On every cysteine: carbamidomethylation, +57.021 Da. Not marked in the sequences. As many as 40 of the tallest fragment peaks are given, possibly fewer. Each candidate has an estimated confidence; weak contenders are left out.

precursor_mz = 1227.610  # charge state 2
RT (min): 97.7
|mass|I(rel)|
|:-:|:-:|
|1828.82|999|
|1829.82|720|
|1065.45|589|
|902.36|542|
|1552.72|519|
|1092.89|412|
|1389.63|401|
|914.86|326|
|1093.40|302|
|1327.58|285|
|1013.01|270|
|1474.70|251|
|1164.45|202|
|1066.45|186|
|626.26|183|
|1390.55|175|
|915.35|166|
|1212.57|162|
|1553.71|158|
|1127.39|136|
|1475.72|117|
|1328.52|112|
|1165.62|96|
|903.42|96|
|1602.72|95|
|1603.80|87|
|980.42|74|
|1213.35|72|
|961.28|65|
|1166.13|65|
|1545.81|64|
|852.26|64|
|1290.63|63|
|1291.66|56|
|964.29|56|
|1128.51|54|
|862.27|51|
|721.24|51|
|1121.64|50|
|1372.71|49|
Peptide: GIVCPVPEGAFYVYPSCAGLIGK [confident]
Theoretical neutral mass: 2453.2123 Da | Bond coverage: 11 of 22 | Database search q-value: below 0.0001 | Precursor neutral mass: 2453.205 Da | Order not fixed by the main ion series: G1-V3, P7-E8, P15-K23
Peak labels: b6 = 626.26, b8 = 852.26, y9 = 902.36, y9 iso1 = 903.42, y17++ = 914.86, y18++ = 964.29, b10 = 980.42, y19++ = 1013.01, y10 = 1065.45, y10 iso1 = 1066.45, y20++ = 1092.89, b11 = 1127.39, b11 iso1 = 1128.51, y11 = 1164.45, y11 iso1 = 1165.62, b12 = 1290.63, b12 iso1 = 1291.66, y12 = 1327.58, y12 iso1 = 1328.52, b13 = 1389.63, b13 iso1 = 1390.55, y13 = 1474.70, y13 iso1 = 1475.72, y14 = 1545.81, b14 = 1552.72, b14 iso1 = 1553.71, y15 = 1602.72, y15 iso1 = 1603.80, y17 = 1828.82, y17 iso1 = 1829.82

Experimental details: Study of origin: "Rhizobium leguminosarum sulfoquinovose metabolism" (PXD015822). Organism of origin: Rhizobium cf. leguminosarum. Recorded for this sample: material: whole cell lysate; treatment: sulfoquinovose. The protease used was trypsin. MS2 spectra: CID, acquired on LTQ Orbitrap Elite. Fragments were measured at unit resolution, so match them within 0.5 m/z.